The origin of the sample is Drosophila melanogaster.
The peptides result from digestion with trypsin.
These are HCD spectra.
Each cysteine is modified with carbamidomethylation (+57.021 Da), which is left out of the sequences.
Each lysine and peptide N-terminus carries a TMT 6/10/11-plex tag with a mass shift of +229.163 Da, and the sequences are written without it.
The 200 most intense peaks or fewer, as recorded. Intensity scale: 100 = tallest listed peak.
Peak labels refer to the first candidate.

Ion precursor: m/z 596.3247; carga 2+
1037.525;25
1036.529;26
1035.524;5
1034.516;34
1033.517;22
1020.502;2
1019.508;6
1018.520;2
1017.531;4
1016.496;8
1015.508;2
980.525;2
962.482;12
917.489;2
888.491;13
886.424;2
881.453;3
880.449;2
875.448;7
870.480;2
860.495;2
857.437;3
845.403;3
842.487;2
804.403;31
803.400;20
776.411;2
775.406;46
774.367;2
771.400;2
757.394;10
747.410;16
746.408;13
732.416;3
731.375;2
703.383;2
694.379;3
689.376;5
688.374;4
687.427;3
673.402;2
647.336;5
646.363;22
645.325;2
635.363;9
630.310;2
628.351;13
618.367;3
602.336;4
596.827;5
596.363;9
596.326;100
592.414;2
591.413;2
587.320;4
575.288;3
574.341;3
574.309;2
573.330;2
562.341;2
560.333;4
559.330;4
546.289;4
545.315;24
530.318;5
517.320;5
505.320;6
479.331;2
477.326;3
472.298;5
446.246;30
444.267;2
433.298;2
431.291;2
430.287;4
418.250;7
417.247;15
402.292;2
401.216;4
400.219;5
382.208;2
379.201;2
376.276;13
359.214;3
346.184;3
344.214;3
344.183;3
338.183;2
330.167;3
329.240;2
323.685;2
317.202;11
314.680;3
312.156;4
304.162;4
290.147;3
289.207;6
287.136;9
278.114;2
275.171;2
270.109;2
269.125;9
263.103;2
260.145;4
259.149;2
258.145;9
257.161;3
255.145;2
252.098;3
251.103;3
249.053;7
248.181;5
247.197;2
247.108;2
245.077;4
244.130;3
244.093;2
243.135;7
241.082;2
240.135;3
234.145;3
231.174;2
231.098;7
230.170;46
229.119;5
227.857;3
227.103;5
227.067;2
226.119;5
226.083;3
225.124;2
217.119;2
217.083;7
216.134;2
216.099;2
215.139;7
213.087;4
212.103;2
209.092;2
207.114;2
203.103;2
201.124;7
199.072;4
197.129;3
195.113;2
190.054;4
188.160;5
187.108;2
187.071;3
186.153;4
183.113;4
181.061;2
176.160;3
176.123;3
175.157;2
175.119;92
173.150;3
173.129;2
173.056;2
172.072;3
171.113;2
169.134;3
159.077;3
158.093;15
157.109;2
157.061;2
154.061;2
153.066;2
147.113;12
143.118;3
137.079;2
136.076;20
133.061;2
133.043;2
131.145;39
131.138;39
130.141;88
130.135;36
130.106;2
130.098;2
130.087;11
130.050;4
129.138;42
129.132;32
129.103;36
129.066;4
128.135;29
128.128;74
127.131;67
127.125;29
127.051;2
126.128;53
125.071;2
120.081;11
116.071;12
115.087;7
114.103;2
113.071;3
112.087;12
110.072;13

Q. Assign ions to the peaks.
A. y1 175.119; y2 304.162; y3 417.247; y4 546.289; y5 647.336; y6 746.408; y7 875.448; b1 317.202; b2 446.246; b3 545.315; b4 646.363; b5 775.406; b6 888.491; b7 1017.531; y1-18 157.109; y1-17 158.093; y2-17 287.136; y3-17 400.219; y5-17 630.310; y7-18 857.437; b4-18 628.351; b5-18 757.394; b6-18 870.480; a1 289.207; a3 517.320; a4 618.367; a5 747.410; a6 860.495; precursor-18(2+) 587.320; precursor(2+) 596.326; internal EVT-18 312.156; internal EVT 330.167; internal TEL 344.183; immonium R-17 112.087; intact tag 230.170; tag reporter 126.128; tag reporter 127.125; tag reporter 127.131; tag reporter 128.128; tag reporter 128.135; tag reporter 129.132; tag reporter 129.138; tag reporter 130.135; tag reporter 130.141; tag reporter 131.138; tag reporter 131.145; y1 iso1 176.123; intact tag iso1 231.174; y3 iso1 418.250; precursor(2+) iso1 596.827; b5 iso1 776.411

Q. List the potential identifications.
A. SEVTELER - confident

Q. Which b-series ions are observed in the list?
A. b1, b2, b3, b4, b5, b6 and b7.

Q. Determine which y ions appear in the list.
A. y1, y2, y3, y4, y5, y6 and y7.

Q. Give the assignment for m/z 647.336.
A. The peak at m/z 647.336 is the ion y5, which here means the last 5 residues (TELER), charge 1+.

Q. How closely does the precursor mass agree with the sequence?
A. Taking 596.3246 as the calculated m/z, the error equals +0.2 ppm.